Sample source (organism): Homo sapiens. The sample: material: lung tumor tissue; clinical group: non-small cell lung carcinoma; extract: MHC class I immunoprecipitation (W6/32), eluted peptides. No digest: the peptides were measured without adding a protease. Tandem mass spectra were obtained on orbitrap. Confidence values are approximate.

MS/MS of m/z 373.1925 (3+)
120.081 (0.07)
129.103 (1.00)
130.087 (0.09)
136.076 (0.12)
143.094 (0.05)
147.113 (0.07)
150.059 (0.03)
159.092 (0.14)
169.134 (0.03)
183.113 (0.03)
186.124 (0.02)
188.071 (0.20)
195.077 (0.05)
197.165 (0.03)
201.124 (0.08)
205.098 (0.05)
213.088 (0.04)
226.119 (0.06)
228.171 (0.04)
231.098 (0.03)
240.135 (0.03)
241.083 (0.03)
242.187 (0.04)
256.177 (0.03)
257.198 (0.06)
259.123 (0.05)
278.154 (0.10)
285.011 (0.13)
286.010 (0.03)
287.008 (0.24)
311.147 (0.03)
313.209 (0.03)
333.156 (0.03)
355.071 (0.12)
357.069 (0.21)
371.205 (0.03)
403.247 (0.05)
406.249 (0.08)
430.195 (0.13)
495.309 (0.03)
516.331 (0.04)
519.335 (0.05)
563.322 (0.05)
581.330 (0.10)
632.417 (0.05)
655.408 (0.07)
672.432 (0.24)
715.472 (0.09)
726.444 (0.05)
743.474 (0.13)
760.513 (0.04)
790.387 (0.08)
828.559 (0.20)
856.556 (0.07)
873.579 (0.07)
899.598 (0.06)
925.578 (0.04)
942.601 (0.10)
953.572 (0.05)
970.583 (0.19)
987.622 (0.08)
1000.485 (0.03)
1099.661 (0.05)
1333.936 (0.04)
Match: KEGDLGGKQW
Assignment confidence: 90%
PTMs: none | Share of listed intensity explained: 7% | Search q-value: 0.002 | Protein: A disintegrin and metalloproteinase with thrombospondin motifs 12 (ADAMTS12, P58397)
Annotated peaks: {"159.09": "immonium W", "205.10": "y1", "240.14": "b2-H2O", "333.16": "y2", "430.20": "b4"}